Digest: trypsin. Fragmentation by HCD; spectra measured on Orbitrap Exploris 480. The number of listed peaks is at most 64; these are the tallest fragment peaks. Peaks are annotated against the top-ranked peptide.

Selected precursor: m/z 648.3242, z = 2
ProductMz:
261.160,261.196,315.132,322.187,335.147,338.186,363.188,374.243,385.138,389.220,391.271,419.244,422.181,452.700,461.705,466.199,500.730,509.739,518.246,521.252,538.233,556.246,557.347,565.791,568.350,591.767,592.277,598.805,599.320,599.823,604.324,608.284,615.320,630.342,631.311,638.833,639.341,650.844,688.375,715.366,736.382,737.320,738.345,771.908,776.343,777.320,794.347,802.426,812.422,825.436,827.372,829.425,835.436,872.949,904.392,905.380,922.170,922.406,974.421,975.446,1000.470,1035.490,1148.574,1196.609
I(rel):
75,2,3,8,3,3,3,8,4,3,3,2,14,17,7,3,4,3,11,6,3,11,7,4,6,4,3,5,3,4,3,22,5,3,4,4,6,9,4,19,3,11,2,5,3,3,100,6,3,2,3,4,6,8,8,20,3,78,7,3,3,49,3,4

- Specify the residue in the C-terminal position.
  The residue is arginine (R).

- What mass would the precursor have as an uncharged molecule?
  Result 1294.634 Da; calc: (m/z − 1.00728) × 2.

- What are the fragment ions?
  335.147 y2 +C[Carbamidomethyl]R, 422.181 y3 +S, 521.252 y4 +V, 608.284 y5 +S, 737.320 y6 +E, 794.347 y7 +G, 922.406 y8 +Q, 461.705 y8^2, 1035.490 y9 +I, 518.246 y9^2, 1148.574 y10 +L, 261.160 b2 +FL, 374.243 b3 +I, 688.375 b6 +QGE, 776.343 y7-H2O, 777.320 y7-NH3, 904.392 y8-H2O, 905.380 y8-NH3, 452.700 y8-H2O^2, 509.739 y9-NH3^2, 565.791 y10-H2O^2, 315.132 int. QGE

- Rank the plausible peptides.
  FLIQGESVSC[Carbamidomethyl]R (0.99)